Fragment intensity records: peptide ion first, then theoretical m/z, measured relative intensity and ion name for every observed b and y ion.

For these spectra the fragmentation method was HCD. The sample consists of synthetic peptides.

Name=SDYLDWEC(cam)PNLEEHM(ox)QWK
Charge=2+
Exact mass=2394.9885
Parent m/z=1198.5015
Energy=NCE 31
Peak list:
333.192 [0.161] [y2]; 366.130 [0.656] [b3]; 461.251 [0.105] [y3]; 479.214 [0.109] [b4]; 594.241 [0.273] [b5]; 608.286 [0.192] [y4];
744.324 [0.150] [y11 2+]; 745.345 [0.221] [y5]; 780.320 [0.130] [b6]; 874.388 [0.140] [y6]; 901.885 [0.255] [y13 2+]; 909.362 [0.289] [b7];
1003.430 [0.213] [y7]; 1015.940 [0.140] [y15 2+]; 1097.472 [0.182] [y16 2+]; 1327.610 [1.000] [y10]; 1487.641 [0.563] [y11]; 1616.683 [0.166] [y12];
1802.762 [0.107] [y13]
END

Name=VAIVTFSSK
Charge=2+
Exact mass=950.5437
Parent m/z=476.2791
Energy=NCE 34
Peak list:
147.113 [0.099] [y1]; 171.113 [0.749] [b2]; 234.145 [0.251] [y2]; 284.197 [0.214] [b3]; 285.150 [0.014] [y5 2+]; 321.177 [0.559] [y3];
468.245 [0.381] [y4]; 569.293 [0.992] [y5]; 668.361 [1.000] [y6]; 781.445 [0.677] [y7]; 852.483 [0.488] [y8]
END

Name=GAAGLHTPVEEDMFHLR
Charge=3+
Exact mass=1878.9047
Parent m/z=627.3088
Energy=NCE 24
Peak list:
129.066 [0.359] [b2]; 175.119 [0.275] [y1]; 200.103 [0.184] [b3]; 213.135 [0.206] [y3 2+]; 254.137 [0.007] [b6 2+]; 257.124 [0.227] [b4];
286.669 [0.296] [y4 2+]; 288.203 [0.305] [y2]; 304.661 [0.025] [b7 2+]; 352.189 [0.566] [y5 2+]; 353.188 [0.162] [b8 2+]; 370.208 [0.254] [b5];
402.722 [0.111] [b9 2+]; 409.703 [0.427] [y6 2+]; 425.262 [0.628] [y3]; 467.243 [0.269] [b10 2+]; 474.224 [0.439] [y7 2+]; 507.267 [0.328] [b6];
531.764 [0.203] [b11 2+]; 538.745 [0.327] [y8 2+]; 572.330 [1.000] [y4]; 588.279 [0.045] [y9 2+]; 589.278 [0.626] [b12 2+]; 608.315 [0.445] [b7];
636.806 [0.940] [y10 2+]; 654.798 [0.128] [b13 2+]; 687.330 [0.636] [y11 2+]; 703.371 [0.449] [y5]; 705.368 [0.031] [b8]; 728.332 [0.034] [b14 2+];
755.859 [0.986] [y12 2+]; 796.862 [0.183] [b15 2+]; 804.436 [0.411] [b9]; 812.401 [0.088] [y13 2+]; 818.398 [0.519] [y6]; 840.912 [0.396] [y14 2+];
853.404 [0.131] [b16 2+]; 876.430 [0.515] [y15 2+]; 933.479 [0.299] [b10]; 947.440 [0.357] [y7]; 1062.521 [0.098] [b11]; 1076.483 [0.257] [y8];
1175.551 [0.021] [y9]; 1177.548 [0.312] [b12]; 1272.604 [0.178] [y10]; 1308.589 [0.106] [b13]; 1373.652 [0.017] [y11]; 1455.657 [0.038] [b14]
END

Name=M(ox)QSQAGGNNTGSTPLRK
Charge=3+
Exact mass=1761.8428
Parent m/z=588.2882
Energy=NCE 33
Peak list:
147.113 [0.180] [y1]; 276.101 [0.333] [b2]; 303.214 [0.061] [y2]; 307.703 [0.067] [y5 2+]; 363.133 [0.123] [b3]; 379.730 [0.073] [y7 2+];
430.253 [0.088] [y8 2+]; 487.275 [0.097] [y9 2+]; 491.192 [0.139] [b4]; 513.351 [0.674] [y4]; 562.229 [0.144] [b5]; 601.318 [0.667] [y12 2+];
614.398 [0.292] [y5]; 636.836 [0.422] [y13 2+]; 700.866 [0.175] [y14 2+]; 701.430 [0.207] [y6]; 744.382 [0.374] [y15 2+]; 758.452 [1.000] [y7];
859.500 [0.312] [y8]; 1201.628 [0.083] [y12]
END

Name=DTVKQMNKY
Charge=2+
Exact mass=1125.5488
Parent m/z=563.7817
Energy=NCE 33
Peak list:
182.081 [0.250] [y1]; 217.082 [0.664] [b2]; 310.176 [0.447] [y2]; 316.150 [0.069] [b3]; 406.210 [0.224] [y6 2+]; 424.219 [0.190] [y3];
444.245 [0.123] [b4]; 455.744 [0.224] [y7 2+]; 473.245 [0.093] [b8 2+]; 506.268 [0.172] [y8 2+]; 555.260 [1.000] [y4]; 572.304 [0.340] [b5];
683.318 [0.231] [y5]; 703.344 [0.275] [b6]; 811.413 [0.604] [y6]; 817.387 [0.264] [b7]; 910.482 [0.207] [y7]; 945.482 [0.055] [b8]
END

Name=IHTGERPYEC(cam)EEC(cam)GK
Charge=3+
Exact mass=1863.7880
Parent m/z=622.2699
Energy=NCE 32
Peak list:
147.113 [0.042] [y1]; 204.134 [0.090] [y2]; 251.150 [0.556] [b2]; 347.685 [0.011] [b6 2+]; 352.198 [0.057] [b3]; 364.165 [0.104] [y3];
493.208 [0.033] [y4]; 622.280 [0.511] [b10 2+]; 664.274 [0.022] [y10 2+]; 686.801 [0.019] [b11 2+]; 728.795 [0.017] [y11 2+]; 751.322 [0.024] [b12 2+];
757.306 [0.206] [y12 2+]; 782.281 [0.033] [y6]; 807.830 [1.000] [y13 2+]; 876.359 [0.048] [y14 2+]; 911.323 [0.015] [y7]; 1171.439 [0.022] [y9]
END

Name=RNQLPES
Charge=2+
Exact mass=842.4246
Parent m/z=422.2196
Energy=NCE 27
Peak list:
106.050 [0.180] [y1]; 235.092 [0.026] [y2]; 256.651 [0.068] [b4 2+]; 271.151 [0.027] [b2]; 305.177 [0.008] [b5 2+]; 332.145 [0.329] [y3];
399.210 [0.401] [b3]; 445.229 [0.014] [y4]; 512.294 [1.000] [b4]; 738.389 [0.308] [b6]
END

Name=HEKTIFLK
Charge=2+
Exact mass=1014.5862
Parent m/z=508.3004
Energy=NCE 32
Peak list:
147.113 [1.000] [y1]; 260.197 [0.528] [y2]; 267.109 [0.848] [b2]; 378.706 [0.153] [b6 2+]; 395.204 [0.114] [b3]; 407.265 [0.308] [y3];
435.248 [0.101] [b7 2+]; 496.251 [0.098] [b4]; 520.349 [0.070] [y4]; 609.336 [0.211] [b5]; 621.397 [0.170] [y5]; 749.492 [0.578] [y6];
756.404 [0.463] [b6]; 869.488 [0.379] [b7]; 878.535 [0.577] [y7]
END

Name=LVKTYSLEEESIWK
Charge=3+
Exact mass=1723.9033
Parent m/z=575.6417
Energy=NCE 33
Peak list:
147.113 [0.454] [y1]; 213.160 [0.248] [b2]; 333.192 [1.000] [y2]; 341.255 [0.055] [b3]; 446.276 [0.099] [y3]; 533.308 [0.436] [y4];
662.351 [0.447] [y5]; 692.398 [0.456] [b6]; 756.883 [0.263] [y12 2+]; 791.393 [0.673] [y6]; 805.482 [0.226] [b7]; 920.436 [0.684] [y7];
934.524 [0.097] [b8]; 1033.520 [0.093] [y8]
END

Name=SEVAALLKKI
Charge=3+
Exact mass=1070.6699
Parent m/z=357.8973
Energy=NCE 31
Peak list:
132.102 [0.226] [y1]; 217.082 [0.833] [b2]; 260.197 [1.000] [y2]; 307.734 [0.185] [y5 2+]; 316.150 [0.115] [b3]; 343.252 [0.363] [y6 2+];
378.771 [0.395] [y7 2+]; 388.292 [0.693] [y3]; 428.305 [0.208] [y8 2+]; 501.376 [0.607] [y4]; 614.460 [0.402] [y5]; 685.497 [0.440] [y6];
756.534 [0.646] [y7]
END

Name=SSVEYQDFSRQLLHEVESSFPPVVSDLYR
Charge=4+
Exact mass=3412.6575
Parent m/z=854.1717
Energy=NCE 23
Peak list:
175.119 [0.007] [y1]; 274.140 [0.004] [b3]; 338.182 [0.005] [y2]; 376.701 [0.005] [y6 2+]; 403.182 [0.003] [b4]; 451.266 [0.019] [y3];
474.761 [0.037] [y8 2+]; 523.287 [1.000] [y9 2+]; 566.246 [0.004] [b5]; 566.293 [0.018] [y4]; 596.822 [0.014] [y10 2+]; 640.315 [0.003] [b16 3+];
653.325 [0.059] [y5]; 683.329 [0.028] [b17 3+]; 712.340 [0.005] [b18 3+]; 752.394 [0.073] [y6]; 822.724 [0.009] [b21 3+]; 845.913 [0.008] [b14 2+];
851.462 [0.037] [y7]; 910.434 [0.020] [b15 2+]; 948.515 [0.250] [y8]; 959.968 [0.029] [b16 2+]; 987.502 [0.002] [y17 2+]; 1004.501 [0.003] [y25 3+];
1024.490 [0.038] [b17 2+]; 1045.568 [0.103] [y9]; 1068.006 [0.022] [b18 2+]; 1111.522 [0.091] [b19 2+]; 1185.056 [0.260] [b20 2+]; 1233.582 [0.006] [b21 2+];
1327.591 [0.003] [b11]; 1331.643 [0.009] [b23 2+]; 1440.675 [0.005] [b12]; 1553.759 [0.007] [b13]; 1819.861 [0.003] [b15]
END